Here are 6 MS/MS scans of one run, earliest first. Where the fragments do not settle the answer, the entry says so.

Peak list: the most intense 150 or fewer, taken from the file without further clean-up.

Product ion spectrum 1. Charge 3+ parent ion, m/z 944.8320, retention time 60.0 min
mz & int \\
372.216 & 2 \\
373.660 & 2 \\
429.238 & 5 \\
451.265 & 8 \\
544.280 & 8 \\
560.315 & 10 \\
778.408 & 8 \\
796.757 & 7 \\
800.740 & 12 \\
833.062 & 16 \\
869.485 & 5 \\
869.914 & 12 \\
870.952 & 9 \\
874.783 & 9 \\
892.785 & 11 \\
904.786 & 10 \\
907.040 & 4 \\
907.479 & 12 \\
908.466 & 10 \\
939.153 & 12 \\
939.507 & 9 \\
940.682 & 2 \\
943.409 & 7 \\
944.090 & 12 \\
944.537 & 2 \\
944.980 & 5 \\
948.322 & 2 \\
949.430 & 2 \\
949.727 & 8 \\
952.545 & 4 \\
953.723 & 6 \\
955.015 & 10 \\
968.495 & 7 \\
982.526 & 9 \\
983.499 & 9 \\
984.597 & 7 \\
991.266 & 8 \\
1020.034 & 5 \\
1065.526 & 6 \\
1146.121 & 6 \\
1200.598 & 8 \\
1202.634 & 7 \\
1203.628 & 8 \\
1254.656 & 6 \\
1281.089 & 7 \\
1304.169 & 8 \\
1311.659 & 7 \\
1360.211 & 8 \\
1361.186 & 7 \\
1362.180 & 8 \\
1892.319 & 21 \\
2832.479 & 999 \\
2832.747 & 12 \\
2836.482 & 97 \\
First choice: IPNGPIADKWTNYKDHINLVNPANK
Probability: 0.60
Fragment annotation: y4+ at 429.238; y10++ at 560.315; b8+ at 778.408; y8+ at 869.485; y15++ at 870.952; y23+++ at 874.783; precursor-NH3+++ at 939.153; b21++ at 1202.634; y22++ at 1254.656; y23++ at 1311.659; y24++ at 1360.211; precursor+ at 2832.479

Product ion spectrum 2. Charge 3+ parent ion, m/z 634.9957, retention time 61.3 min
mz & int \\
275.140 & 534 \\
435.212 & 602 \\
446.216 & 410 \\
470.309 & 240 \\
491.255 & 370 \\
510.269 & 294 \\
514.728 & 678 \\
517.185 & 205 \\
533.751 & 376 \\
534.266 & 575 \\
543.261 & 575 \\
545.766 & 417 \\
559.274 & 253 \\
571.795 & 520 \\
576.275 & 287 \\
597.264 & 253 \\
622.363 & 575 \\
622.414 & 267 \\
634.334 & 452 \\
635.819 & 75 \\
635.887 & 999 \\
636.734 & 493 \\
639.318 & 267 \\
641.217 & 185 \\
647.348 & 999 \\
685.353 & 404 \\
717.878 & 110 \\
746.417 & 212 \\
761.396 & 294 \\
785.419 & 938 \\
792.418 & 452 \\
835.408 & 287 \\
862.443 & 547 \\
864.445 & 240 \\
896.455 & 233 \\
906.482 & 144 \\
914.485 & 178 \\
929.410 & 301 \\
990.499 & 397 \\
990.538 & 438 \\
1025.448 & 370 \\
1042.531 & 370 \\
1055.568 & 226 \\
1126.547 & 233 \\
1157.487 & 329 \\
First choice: RYDVLNTQQYLQYAK
Probability: 0.99
Bond coverage: 8 of 14
Fragment annotation: b4+ at 534.266; y9++ at 571.795; y5+ at 622.363; b5+ at 647.348; y11++ at 685.353; b6+ at 761.396; y6+ at 785.419; y13++ at 792.418; b7+ at 862.443; y7-NH3+ at 896.455; b8+ at 990.499

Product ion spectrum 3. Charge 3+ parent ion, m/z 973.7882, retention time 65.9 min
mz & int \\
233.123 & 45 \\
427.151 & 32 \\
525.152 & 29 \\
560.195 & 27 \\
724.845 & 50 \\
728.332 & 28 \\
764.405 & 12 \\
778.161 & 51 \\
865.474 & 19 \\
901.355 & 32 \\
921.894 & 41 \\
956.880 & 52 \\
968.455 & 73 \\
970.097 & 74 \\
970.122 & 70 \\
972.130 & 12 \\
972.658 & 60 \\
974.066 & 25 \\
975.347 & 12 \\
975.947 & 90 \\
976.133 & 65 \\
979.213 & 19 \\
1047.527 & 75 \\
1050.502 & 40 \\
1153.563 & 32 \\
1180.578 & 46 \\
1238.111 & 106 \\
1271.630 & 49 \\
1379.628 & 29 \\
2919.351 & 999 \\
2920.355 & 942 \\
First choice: GTGNDDPNGLLKYTDSYNETGYHFIK
Probability: 0.60
Fragment annotation: b5-H2O+ at 427.151; b6+ at 560.195; y12-H2O++ at 728.332; y6+ at 764.405; y7+ at 865.474; y20++ at 1180.578; y21++ at 1238.111; y10+ at 1271.630; precursor+ at 2919.351; precursor+ isotope at 2920.355

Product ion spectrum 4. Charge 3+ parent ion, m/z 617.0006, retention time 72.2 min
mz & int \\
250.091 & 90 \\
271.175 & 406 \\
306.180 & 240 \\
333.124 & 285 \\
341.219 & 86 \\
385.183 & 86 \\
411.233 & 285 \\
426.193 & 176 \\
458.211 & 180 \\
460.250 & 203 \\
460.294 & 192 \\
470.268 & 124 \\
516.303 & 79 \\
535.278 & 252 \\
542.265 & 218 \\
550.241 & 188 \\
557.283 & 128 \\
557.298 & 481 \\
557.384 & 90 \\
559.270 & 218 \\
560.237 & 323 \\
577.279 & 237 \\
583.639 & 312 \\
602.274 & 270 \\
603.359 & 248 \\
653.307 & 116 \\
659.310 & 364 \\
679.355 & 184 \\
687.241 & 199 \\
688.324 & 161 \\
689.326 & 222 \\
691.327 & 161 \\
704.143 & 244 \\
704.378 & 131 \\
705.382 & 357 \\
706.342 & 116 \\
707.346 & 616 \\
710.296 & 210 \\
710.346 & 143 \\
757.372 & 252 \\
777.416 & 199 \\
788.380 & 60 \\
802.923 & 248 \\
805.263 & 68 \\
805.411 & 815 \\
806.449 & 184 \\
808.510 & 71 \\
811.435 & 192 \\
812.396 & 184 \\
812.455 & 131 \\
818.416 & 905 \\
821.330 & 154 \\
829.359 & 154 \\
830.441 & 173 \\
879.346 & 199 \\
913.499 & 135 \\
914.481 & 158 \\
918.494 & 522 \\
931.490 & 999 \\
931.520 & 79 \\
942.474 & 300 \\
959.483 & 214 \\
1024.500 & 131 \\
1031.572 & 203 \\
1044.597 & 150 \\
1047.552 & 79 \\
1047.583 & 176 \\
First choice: KVEDFSVLLNFSHVSK
Probability: 0.90
Bond coverage: 7 of 15
Fragment annotation: int. LLN at 341.219; y4+ at 470.268; y5+ at 557.298; b5-NH3+ at 602.274; b6-H2O+ at 688.324; b6-NH3+ at 689.326; y6+ at 704.378; b6+ at 706.342; a7+ at 777.416; b7-NH3+ at 788.380; b7+ at 805.411; y7+ at 818.416; y8-H2O+ at 913.499; y8-NH3+ at 914.481; b8+ at 918.494; y8+ at 931.490; b9+ at 1031.572; y9+ at 1044.597

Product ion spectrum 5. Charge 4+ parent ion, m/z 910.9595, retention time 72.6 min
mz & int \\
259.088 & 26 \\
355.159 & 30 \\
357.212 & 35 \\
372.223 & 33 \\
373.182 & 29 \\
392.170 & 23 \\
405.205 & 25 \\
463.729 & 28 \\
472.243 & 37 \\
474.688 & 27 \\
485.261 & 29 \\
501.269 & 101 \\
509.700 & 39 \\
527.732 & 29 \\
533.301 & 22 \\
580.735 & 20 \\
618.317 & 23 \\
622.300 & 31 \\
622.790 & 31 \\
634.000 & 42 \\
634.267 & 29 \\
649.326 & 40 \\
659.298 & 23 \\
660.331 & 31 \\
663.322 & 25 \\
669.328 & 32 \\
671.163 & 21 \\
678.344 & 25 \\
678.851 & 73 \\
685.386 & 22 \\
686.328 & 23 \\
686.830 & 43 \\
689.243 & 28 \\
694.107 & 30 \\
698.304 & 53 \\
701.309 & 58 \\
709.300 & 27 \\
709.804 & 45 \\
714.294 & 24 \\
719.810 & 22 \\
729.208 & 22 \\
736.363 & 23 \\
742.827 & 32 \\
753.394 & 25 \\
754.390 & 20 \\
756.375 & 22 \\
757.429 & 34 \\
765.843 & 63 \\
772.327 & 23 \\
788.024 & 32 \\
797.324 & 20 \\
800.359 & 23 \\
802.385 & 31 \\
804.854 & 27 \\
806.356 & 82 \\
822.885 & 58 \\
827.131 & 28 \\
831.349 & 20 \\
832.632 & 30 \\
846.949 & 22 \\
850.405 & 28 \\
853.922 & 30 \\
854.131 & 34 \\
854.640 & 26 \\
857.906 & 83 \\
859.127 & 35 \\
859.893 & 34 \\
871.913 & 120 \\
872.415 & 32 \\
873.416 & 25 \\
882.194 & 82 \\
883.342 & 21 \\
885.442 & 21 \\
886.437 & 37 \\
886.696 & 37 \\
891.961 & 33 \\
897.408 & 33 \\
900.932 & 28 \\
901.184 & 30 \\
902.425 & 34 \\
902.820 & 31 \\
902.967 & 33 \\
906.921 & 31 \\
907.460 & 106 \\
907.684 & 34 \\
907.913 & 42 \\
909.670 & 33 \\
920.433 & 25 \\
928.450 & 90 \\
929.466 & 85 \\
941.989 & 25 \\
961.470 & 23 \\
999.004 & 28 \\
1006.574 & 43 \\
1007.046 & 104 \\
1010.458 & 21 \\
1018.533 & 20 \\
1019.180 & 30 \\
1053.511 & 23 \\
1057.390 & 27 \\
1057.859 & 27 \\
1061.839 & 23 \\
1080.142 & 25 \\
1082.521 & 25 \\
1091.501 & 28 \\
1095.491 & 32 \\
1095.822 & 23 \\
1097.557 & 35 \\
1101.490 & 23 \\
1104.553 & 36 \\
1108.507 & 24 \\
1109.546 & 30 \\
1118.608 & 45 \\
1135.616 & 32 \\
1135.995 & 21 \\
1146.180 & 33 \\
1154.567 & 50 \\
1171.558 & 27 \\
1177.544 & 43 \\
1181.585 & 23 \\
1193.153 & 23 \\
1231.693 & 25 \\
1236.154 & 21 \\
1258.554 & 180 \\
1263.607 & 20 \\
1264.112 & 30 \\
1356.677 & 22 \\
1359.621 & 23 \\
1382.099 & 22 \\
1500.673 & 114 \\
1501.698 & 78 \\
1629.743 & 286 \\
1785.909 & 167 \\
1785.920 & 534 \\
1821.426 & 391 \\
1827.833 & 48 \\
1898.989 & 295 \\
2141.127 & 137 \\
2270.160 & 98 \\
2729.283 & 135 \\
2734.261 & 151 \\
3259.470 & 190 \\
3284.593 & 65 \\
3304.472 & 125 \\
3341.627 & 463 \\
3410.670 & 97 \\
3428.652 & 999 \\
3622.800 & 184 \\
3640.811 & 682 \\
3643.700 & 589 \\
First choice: VLSGDNDGERNTLEEILPNNTELVFNQKPEQK
Probability: 0.90
Bond coverage: 15 of 31
Fragment annotation: int. PEQ at 355.159; b4+ at 357.212; b5+ at 472.243; int. LEEI at 485.261; y4+ at 501.269; b13++ at 686.328; b7+ at 701.309; y6+ at 757.429; b15-H2O++ at 806.356; b16++ at 871.913; b16++ isotope at 872.415; b17++ at 928.450; y8+ at 1018.533; y26+++ at 1019.180; b20-NH3++ at 1082.521; b12+ at 1258.554; b14+ at 1500.673; b15+ at 1629.743; y15+ at 1785.909; y16+ at 1898.989; y18+ at 2141.127; y19+ at 2270.160; y28+ at 3284.593; y29+ at 3341.627; y30-H2O+ at 3410.670; y30+ at 3428.652; precursor+ at 3640.811

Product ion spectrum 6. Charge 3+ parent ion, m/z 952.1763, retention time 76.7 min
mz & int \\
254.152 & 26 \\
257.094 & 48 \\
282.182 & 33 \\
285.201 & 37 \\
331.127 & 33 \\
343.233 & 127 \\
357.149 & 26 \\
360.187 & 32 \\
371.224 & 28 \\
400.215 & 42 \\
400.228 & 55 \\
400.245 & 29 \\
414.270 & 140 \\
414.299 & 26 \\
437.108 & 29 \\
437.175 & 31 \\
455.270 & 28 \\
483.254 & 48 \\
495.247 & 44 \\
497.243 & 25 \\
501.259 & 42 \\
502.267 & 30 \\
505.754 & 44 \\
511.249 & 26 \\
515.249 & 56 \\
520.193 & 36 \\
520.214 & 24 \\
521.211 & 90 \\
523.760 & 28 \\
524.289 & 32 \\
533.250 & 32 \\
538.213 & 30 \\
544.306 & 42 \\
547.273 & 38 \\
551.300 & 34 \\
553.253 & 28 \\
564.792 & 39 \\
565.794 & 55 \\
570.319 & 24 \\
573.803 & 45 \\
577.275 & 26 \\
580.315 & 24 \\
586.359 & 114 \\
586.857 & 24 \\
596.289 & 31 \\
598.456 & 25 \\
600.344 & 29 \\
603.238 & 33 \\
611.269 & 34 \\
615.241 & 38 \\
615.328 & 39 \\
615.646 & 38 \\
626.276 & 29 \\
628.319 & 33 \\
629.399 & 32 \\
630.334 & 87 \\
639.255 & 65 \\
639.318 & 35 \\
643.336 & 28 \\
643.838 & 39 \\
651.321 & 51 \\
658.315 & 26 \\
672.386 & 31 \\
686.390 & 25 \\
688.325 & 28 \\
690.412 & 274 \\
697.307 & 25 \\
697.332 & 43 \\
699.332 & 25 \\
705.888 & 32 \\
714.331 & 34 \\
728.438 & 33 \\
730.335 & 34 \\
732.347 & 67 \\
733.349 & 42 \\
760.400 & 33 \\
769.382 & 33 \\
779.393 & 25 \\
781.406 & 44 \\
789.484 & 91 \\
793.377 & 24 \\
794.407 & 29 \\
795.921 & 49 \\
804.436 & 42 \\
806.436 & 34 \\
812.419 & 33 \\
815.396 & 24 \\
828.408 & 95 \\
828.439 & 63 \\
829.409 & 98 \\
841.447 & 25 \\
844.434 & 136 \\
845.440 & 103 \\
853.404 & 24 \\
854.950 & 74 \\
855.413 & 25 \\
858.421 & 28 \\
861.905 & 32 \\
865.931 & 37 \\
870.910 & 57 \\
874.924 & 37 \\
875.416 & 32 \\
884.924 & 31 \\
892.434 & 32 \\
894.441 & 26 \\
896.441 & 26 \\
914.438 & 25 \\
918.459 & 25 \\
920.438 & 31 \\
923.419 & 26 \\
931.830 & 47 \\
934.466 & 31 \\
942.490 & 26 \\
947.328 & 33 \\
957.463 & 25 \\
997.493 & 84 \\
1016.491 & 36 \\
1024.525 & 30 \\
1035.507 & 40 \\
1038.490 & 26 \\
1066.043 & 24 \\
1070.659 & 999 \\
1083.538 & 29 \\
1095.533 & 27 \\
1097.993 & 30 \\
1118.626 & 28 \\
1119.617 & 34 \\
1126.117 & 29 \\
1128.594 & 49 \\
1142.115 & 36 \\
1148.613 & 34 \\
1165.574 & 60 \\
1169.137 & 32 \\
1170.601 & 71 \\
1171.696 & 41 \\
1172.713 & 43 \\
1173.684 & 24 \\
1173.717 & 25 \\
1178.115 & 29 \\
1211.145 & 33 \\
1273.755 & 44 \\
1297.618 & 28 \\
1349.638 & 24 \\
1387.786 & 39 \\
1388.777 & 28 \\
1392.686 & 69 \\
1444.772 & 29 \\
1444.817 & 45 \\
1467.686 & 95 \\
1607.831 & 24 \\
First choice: LANTTSSGISTITYGDTTPALVYIAPVK
Probability: 0.90
Bond coverage: 13 of 27
Fragment annotation: int. PAL at 282.182; y3+ at 343.233; b4+ at 400.215; y4+ at 414.270; b5-H2O+ at 483.254; b5+ at 501.259; y11++ at 586.359; y11++ isotope at 586.857; b7-NH3+ at 658.315; y6+ at 690.412; b8-H2O+ at 714.331; b8+ at 732.347; b8+ isotope at 733.349; y7+ at 789.484; y15-NH3++ at 795.921; y15++ at 804.436; b9-NH3+ at 828.408; b9-NH3+ isotope at 829.409; y16++ at 854.950; b10-H2O+ at 914.438; b11-NH3+ at 1016.491; y10+ at 1070.659; b12-H2O+ at 1128.594; y23-NH3++ at 1169.137; y11+ at 1171.696; y13+ at 1387.786; b14-H2O+ at 1392.686; y14+ at 1444.817; y15+ at 1607.831

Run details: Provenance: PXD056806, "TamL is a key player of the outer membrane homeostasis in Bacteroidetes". Species sampled: Flavobacterium johnsoniae. Conditions of this sample: medium: CYE medium. Cleavage enzyme: trypsin. MS/MS acquired on timsTOF Pro.